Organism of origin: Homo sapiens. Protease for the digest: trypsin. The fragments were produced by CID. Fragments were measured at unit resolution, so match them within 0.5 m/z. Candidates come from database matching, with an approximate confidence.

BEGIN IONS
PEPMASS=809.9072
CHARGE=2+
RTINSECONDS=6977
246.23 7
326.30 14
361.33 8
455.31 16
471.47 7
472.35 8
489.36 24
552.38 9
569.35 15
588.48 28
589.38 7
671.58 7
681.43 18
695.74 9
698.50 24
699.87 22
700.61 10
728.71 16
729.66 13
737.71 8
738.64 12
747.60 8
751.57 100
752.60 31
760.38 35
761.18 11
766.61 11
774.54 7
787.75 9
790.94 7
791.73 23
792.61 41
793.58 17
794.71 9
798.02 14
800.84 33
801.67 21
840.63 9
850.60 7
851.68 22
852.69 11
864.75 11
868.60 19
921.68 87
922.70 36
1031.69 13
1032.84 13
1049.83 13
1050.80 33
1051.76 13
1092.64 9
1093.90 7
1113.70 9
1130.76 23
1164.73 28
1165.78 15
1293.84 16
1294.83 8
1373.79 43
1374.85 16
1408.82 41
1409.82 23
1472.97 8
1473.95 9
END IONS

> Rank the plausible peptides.
PLDENEGIYVQDVK
ID confidence: very high, 99%
Other possibilities: n/a

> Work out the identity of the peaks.
246.23 = y2, 326.30 = b3, 361.33 = y3, 455.31 = b4, 471.47 = y4-H2O, 472.35 = y4-NH3, 489.36 = y4, 552.38 = b5-NH3, 569.35 = b5, 588.48 = y5, 589.38 = y5 isotope, 681.43 = b6-NH3, 698.50 = b6, 751.57 = y6, 752.60 = y6 isotope, 800.84 = precursor-H2O++, 850.60 = b8-H2O, 864.75 = y7, 868.60 = b8, 921.68 = y8, 922.70 = y8 isotope, 1031.69 = b9, 1050.80 = y9, 1051.76 = y9 isotope, 1113.70 = b10-NH3, 1130.76 = b10, 1164.73 = y10, 1165.78 = y10 isotope, 1293.84 = y11, 1294.83 = y11 isotope, 1373.79 = b12, 1374.85 = b12 isotope, 1408.82 = y12, 1409.82 = y12 isotope, 1472.97 = b13, 1473.95 = b13 isotope